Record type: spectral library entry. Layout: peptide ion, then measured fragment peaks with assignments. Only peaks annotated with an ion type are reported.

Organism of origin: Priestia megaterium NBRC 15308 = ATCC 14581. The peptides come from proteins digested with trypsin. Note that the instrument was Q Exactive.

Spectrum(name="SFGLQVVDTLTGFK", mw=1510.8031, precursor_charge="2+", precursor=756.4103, peaks={120.081: (36.8, "imm(F)"), 129.102: (10.8, "y1-H2O"), 130.086: (8.4, "y1-NH3"), 143.118: (25.5, "int GL-CO"), 147.113: (11.3, "y1"), 171.113: (13.0, "int GL"), 177.102: (3.2, "int FG-CO"), 200.139: (4.6, "int QV-CO"), 205.097: (4.6, "int FG"), 207.113: (100.0, "a2"), 215.138: (3.1, "int TL"), 217.080: (2.7, "int DT"), 228.134: (3.0, "int QV"), 235.107: (53.2, "b2"), 242.149: (7.4, "int LQ"), 274.118: (5.0, "b3-H2O"), 292.129: (88.3, "b3"), 294.181: (7.7, "y2"), 299.171: (11.8, "int GLQ"), 351.202: (20.9, "y3"), 377.218: (11.8, "a4"), 387.201: (4.0, "b4-H2O"), 405.213: (7.1, "b4"), 452.250: (28.7, "y4"), 515.260: (2.5, "b5-H2O"), 565.333: (8.5, "y5"), 666.382: (25.3, "y6"), 763.402: (2.4, "y7-H2O"), 781.407: (21.0, "y7"), 862.460: (2.8, "y8-H2O"), 880.476: (32.5, "y8"), 979.545: (22.2, "y9"), 1089.592: (9.3, "y10-H2O"), 1090.579: (9.2, "y10-NH3"), 1107.609: (3.4, "y10"), 1277.715: (2.4, "y12")})
Match probability: 99%

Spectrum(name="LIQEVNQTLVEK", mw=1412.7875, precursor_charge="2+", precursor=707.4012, peaks={101.071: (29.6, "imm(Q)"), 129.102: (39.3, "y1-H2O"), 130.086: (16.4, "y1-NH3"), 147.113: (26.9, "y1"), 199.180: (100.0, "a2"), 227.175: (17.7, "b2"), 258.144: (34.1, "y2-H2O"), 276.156: (16.5, "y2"), 339.166: (5.4, "int QEV-H2O"), 355.234: (8.1, "b3"), 357.176: (5.9, "int QEV"), 375.223: (24.5, "y3"), 488.307: (14.2, "y4"), 589.353: (14.5, "y5"), 700.387: (5.1, "y6-NH3"), 831.453: (24.1, "y7"), 930.526: (13.8, "y8"), 1059.555: (7.5, "y9"), 1169.614: (18.8, "y10-H2O"), 1170.595: (6.1, "y10-NH3")})
Match probability: 99%

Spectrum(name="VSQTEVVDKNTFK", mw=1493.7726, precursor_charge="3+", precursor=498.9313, peaks={120.081: (48.1, "imm(F)"), 129.102: (100.0, "y1-H2O"), 130.086: (38.5, "y1-NH3"), 147.113: (50.6, "y1"), 159.112: (30.7, "a2"), 187.107: (18.2, "b2"), 330.165: (8.1, "int TEV"), 475.765: (10.6, "y8^2"), 509.273: (13.1, "y4"), 637.363: (23.1, "y5"), 752.390: (19.7, "y6"), 851.457: (22.3, "y7"), 950.519: (9.6, "y8"), 1180.601: (9.4, "y10")})
Match probability: 99%

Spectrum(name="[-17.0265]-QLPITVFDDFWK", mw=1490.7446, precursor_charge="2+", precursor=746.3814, peaks={120.081: (14.3, "imm(F)"), 129.102: (3.7, "y1-H2O"), 130.086: (6.8, "y1-NH3"), 147.113: (8.4, "y1"), 159.092: (10.0, "imm(W)"), 173.128: (4.7, "int TV-CO"), 183.149: (79.6, "int LP-CO"), 197.129: (3.5, "a2"), 201.124: (1.2, "int TV"), 211.144: (12.4, "int LP"), 215.139: (5.8, "int IT"), 235.108: (3.6, "int FD-CO"), 263.102: (3.5, "int FD"), 294.181: (100.0, "a3"), 306.161: (2.0, "int FW-CO"), 312.191: (24.6, "int PIT"), 316.164: (2.6, "y2-NH3"), 322.176: (22.0, "b3"), 333.192: (16.8, "y2"), 334.156: (3.4, "int FW"), 378.129: (19.7, "int FDD"), 407.265: (5.3, "a4"), 435.259: (1.5, "b4"), 480.258: (9.2, "y3"), 518.297: (15.1, "b5-H2O"), 525.199: (2.7, "int FDDF"), 595.285: (9.4, "y4"), 710.313: (3.5, "y5"), 857.383: (18.8, "y6"), 1057.499: (7.9, "y8")})
Match probability: 99%